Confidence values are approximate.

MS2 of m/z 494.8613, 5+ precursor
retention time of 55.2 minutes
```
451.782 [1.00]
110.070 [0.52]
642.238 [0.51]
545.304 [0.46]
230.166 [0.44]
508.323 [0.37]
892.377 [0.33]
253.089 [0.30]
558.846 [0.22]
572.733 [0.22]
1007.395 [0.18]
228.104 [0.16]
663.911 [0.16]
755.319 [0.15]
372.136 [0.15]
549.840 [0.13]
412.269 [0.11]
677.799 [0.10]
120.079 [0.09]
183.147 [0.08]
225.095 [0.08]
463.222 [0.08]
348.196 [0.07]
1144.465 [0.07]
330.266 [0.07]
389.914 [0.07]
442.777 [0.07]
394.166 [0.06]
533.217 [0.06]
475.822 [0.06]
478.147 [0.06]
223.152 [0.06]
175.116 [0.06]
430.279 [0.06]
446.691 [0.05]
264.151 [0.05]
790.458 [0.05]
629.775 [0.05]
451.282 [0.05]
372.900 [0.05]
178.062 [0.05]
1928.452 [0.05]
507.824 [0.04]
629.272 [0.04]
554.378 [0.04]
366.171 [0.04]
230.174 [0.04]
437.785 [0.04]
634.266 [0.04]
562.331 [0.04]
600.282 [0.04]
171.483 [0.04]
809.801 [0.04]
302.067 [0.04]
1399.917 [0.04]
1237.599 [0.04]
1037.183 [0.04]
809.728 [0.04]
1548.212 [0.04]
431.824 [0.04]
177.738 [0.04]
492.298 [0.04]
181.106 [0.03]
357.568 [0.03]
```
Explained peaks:
110.070 imm(H)
120.079 imm(F)
175.116 y1
225.095 int HD-CO
230.166 tag ion
253.089 int HD
348.196 int PIH
366.171 int IHD
412.269 b2-H2O
430.279 b2
442.777 b4-H2O²⁺
446.691 y6²⁺
451.782 b4²⁺
463.222 int PIHD
478.147 y3-NH3
508.323 b5²⁺
545.304 b3
549.840 b6-H2O²⁺
558.846 b6²⁺
572.733 y8²⁺
600.282 int PIHDH
629.272 y9²⁺
629.775 y9²⁺+i
642.238 y4
663.911 b8²⁺
677.799 y10²⁺
755.319 y5
892.377 y6
1007.395 y7
1144.465 y8
Candidate sequences:
  [+229.1629]-VTDK[+229.1629]LTPIHDHIFC[+57.0215]C[+57.0215]R	99%
Theoretical neutral mass: 2469.3027 Da
Precursor error: -13.1 ppm
Backbone bonds with an ion: 12 of 15
Protein: Proteasome subunit beta type-6 (Psmb6, Q60692)
Location: 63-78

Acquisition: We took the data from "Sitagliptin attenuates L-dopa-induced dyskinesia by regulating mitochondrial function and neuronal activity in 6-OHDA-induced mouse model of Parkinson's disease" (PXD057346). The sample was prepared from Mus musculus. Sample conditions: run type: fraction series; material: striatum; mixed conditions: vehicle + L-dopa and sitagliptin + L-dopa; fraction: fraction 11. The sample was digested using trypsin. The fragmentation method was HCD, and the measurements were made on Orbitrap Exploris 240.